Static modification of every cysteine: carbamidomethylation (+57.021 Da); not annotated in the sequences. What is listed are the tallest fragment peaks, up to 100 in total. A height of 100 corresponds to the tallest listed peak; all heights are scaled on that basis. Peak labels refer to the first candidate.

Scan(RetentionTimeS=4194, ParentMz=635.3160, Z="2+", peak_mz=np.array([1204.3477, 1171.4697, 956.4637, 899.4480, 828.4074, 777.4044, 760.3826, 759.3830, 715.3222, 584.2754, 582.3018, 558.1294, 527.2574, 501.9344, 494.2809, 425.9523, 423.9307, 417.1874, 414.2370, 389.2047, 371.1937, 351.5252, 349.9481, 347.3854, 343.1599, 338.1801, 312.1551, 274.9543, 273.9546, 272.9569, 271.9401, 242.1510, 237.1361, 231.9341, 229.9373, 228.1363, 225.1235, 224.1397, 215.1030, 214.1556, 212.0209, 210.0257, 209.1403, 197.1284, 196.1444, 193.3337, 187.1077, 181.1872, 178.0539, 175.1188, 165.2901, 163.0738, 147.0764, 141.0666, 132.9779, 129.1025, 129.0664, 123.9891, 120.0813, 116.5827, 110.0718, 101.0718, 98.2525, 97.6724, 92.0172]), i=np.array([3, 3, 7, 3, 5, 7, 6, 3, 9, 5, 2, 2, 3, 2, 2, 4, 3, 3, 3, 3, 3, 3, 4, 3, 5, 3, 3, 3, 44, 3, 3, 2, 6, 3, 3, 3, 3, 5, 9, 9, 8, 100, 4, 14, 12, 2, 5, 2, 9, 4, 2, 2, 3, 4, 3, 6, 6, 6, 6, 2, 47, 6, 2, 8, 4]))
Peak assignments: y4 = 527.2574; y5 +G = 584.2754; y6 +M = 715.3222; y7 +I = 828.4074; y8 +A = 899.4480; y9 +G = 956.4637; b2 +VD = 215.1030; b4 +VG = 371.1937; y1-H2O = 129.1025; a2 = 187.1077; int VGA = 228.1363; int GAI = 242.1510; int DVGA = 343.1599; imm(H) = 110.0718
Proposed sequence: VDVGAIMGHNEK [99%]
PTMs: none | Monoisotopic mass: 1268.6183 Da | Mass error: -0.7 ppm | Bond coverage: 7 of 11 | Protein: Uncharacterized protein (LtaPh_3432800, A0A640KTP6) | Neutral mass: 1268.617 Da | Stretches of unproven order: V1-D2, H9-K12

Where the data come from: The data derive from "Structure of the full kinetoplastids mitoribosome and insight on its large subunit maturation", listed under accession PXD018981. The study's record names Leishmania tarentolae and Trypanosoma cruzi cruzi. Peptides were produced with trypsin as the protease. Instrument: Q Exactive.